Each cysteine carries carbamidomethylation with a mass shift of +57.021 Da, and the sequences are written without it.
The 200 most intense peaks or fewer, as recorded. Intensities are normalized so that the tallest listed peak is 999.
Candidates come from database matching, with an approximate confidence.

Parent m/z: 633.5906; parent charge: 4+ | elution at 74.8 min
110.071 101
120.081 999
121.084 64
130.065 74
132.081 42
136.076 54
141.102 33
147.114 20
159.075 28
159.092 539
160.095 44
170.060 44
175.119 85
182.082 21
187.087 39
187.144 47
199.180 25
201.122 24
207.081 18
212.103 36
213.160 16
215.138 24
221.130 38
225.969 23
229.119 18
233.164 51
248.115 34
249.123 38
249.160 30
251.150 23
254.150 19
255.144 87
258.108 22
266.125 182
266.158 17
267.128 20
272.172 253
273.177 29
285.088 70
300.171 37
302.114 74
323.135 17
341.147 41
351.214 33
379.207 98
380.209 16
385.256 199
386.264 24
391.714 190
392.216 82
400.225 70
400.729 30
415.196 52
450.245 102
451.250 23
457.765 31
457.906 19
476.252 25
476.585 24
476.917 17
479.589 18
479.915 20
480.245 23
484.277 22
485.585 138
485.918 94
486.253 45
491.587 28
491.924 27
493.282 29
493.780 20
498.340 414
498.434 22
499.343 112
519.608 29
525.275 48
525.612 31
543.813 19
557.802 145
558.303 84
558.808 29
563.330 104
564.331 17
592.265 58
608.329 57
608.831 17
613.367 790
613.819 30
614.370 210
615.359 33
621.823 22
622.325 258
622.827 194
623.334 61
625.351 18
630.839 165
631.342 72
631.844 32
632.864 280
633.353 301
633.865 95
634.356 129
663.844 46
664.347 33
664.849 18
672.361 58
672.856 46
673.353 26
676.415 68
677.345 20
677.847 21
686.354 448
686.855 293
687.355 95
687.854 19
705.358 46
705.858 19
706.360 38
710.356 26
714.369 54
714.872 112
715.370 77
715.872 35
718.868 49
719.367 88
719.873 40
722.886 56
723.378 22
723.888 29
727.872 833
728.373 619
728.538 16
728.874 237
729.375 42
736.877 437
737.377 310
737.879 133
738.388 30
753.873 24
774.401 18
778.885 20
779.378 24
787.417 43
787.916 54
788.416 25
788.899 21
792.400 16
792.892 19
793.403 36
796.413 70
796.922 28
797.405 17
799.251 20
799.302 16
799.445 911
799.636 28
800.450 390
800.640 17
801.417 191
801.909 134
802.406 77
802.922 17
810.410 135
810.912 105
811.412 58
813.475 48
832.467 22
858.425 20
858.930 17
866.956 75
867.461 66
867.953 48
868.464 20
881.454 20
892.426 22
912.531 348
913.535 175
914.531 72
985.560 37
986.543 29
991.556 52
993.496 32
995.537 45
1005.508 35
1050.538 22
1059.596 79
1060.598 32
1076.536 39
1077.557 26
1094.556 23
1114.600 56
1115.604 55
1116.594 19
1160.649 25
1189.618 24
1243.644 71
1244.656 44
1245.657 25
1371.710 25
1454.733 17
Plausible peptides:
1) GAHLAIIHTAEEQTFLWDLLPR - 0.99
PTMs: none | Elemental formula: C117H179N31O32 | Precursor mass error: +0.0 ppm | Explained intensity: 72% | Cleavages seen: 19 of 21 | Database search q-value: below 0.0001 | Observed mass: 2530.333 Da | Order not fixed by the main ion series: G1-H3
Peak identities: 110.07 = immonium H, 120.08 = immonium F, 121.08 = immonium F 13C, 159.09 = immonium W, 160.10 = immonium W 13C, 175.12 = y1, 201.12 = int(DL-CO), 221.13 = int(TF-CO), 229.12 = int(DL), 248.12 = b3-H2O, 249.12 = int(TF), 251.15 = int(HL), 255.14 = y2-NH3, 258.11 = int(EQ), 266.13 = b3, 267.13 = b3 13C, 272.17 = y2, 273.18 = y2 13C, 300.17 = int(LW), 302.11 = int(WD), 351.21 = a4, 379.21 = b4, 380.21 = b4 13C, 385.26 = y3, 391.71 = y6-NH3^2, 392.22 = y6-NH3^2 13C, 400.23 = y6^2, 400.73 = y6^2 13C, 415.20 = int(LWD), 450.25 = b5, 451.25 = b5 13C, 457.77 = b9^2, 457.91 = b13^3, 484.28 = b10-H2O^2, 491.59 = b14^3, 491.92 = b14^3 13C, 493.28 = b10^2, 493.78 = b10^2 13C, 498.34 = y4, 499.34 = y4 13C, 557.80 = b11^2, 558.30 = b11^2 13C, 558.81 = b11^2 13C2, 563.33 = b6, 564.33 = b6 13C, 613.37 = y5, 614.37 = y5 13C, 622.33 = b12^2, 622.83 = b12^2 13C, 623.33 = b12^2 13C2, 676.42 = b7, 677.35 = b13-H2O^2, 677.85 = b13-NH3^2, 686.35 = b13^2, 686.86 = b13^2 13C, 687.36 = b13^2 13C2, 687.85 = b13^2 13C3, 727.87 = b14-H2O^2, 728.37 = b14-H2O^2 13C, 728.87 = b14-H2O^2 13C2, 729.38 = b14-H2O^2 13C3, 736.88 = b14^2, 737.38 = b14^2 13C, 737.88 = b14^2 13C2, 738.39 = b14^2 13C3, 799.45 = y6, 800.45 = y6 13C, 810.41 = b15^2, 810.91 = b15^2 13C, 811.41 = b15^2 13C2, 813.48 = b8, 866.96 = b16^2, 867.46 = b16^2 13C, 912.53 = y7, 913.54 = y7 13C, 914.53 = y7 13C2, 985.56 = b10, 1059.60 = y8, 1060.60 = y8 13C, 1114.60 = b11, 1115.60 = b11 13C, 1160.65 = y9, 1243.64 = b12, 1244.66 = b12 13C, 1245.66 = b12 13C2, 1371.71 = b13, 1454.73 = b14-H2O

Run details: Sampled organism(s): Scophthalmus maximus. The sample: material: liver lipid droplets; time: 48 hours post-injection; treatment: PBS injection (control). Peptides were generated by digestion with trypsin. Note that the data were acquired on Q Exactive HF with HCD fragmentation.